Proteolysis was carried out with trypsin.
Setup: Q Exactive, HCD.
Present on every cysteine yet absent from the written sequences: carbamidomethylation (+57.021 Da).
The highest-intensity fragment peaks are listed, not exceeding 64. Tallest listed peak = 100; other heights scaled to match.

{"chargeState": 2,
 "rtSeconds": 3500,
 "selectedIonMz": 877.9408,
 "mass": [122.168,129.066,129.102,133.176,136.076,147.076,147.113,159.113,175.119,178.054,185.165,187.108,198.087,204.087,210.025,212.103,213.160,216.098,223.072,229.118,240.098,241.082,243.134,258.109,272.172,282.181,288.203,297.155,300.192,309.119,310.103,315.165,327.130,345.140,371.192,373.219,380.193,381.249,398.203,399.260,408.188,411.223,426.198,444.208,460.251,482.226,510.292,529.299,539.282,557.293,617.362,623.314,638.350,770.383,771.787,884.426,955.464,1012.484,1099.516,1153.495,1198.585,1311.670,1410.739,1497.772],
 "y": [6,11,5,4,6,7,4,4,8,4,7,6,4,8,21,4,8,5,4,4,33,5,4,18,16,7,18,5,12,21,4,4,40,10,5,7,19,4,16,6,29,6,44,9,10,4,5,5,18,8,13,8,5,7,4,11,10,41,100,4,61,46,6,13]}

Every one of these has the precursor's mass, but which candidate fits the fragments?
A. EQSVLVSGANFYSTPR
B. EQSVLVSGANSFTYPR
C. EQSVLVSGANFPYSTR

A: EQSVLVSGANFYSTPR.

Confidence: 99%
Peak identities: 175.119 is y1 +R, 272.172 is y2 +P, 373.219 is y3 +T, 460.251 is y4 +S, 623.314 is y5 +Y, 770.383 is y6 +F, 884.426 is y7 +N, 955.464 is y8 +A, 1012.484 is y9 +G, 1099.516 is y10 +S, 1198.585 is y11 +V, 1311.670 is y12 +L, 1410.739 is y13 +V, 1497.772 is y14 +S, 258.109 is b2 +EQ, 345.140 is b3 +S, 444.208 is b4 +V, 557.293 is b5 +L, 240.098 is b2-H2O, 241.082 is b2-NH3, 327.130 is b3-H2O, 426.198 is b4-H2O, 539.282 is b5-H2O, 638.350 is b6-H2O, 529.299 is a5, 129.066 is internal GA, 159.113 is internal SV-CO, 185.165 is internal VL-CO, 187.108 is internal SV, 198.087 is internal QS-H2O, 213.160 is internal VL, 216.098 is internal QS, 282.181 is internal SVL-H2O, 297.155 is internal QSV-H2O, 300.192 is internal SVL, 315.165 is internal QSV, 399.260 is internal SVLV, 136.076 is immonium Y